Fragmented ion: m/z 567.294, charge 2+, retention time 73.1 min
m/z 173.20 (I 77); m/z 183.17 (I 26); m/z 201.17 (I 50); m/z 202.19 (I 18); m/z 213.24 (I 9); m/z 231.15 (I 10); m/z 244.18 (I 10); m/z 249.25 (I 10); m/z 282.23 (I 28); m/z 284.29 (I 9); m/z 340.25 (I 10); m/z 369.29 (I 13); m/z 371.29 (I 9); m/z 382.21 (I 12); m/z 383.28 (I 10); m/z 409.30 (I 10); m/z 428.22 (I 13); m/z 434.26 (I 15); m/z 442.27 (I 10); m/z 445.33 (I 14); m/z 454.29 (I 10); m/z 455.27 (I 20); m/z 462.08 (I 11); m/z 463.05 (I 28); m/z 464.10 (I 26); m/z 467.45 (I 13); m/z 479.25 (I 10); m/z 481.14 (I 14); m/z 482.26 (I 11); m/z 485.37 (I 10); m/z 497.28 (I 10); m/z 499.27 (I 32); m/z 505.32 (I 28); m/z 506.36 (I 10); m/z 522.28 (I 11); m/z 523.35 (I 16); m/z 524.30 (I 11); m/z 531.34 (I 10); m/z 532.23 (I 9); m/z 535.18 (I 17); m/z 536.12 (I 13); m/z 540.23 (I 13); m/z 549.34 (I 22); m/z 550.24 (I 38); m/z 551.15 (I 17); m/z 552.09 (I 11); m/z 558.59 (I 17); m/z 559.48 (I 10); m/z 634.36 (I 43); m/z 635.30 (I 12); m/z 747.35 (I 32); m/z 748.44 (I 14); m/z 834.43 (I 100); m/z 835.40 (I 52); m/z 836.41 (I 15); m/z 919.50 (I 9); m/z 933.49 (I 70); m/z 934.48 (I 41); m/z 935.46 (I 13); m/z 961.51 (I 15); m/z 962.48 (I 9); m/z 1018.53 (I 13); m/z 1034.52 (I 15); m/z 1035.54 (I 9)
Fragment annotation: no ion series assigned
Proposed peptides: none found
Observed mass: 1132.573 Da

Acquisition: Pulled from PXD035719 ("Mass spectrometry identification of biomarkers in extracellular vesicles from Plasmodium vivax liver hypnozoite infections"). Recorded for this sample: material: plasma extracellular vesicles. Enzyme used for proteolysis: trypsin. Measured on Orbitrap Fusion Lumos (HCD). Fragment masses are of low resolution, good to about 0.5 m/z.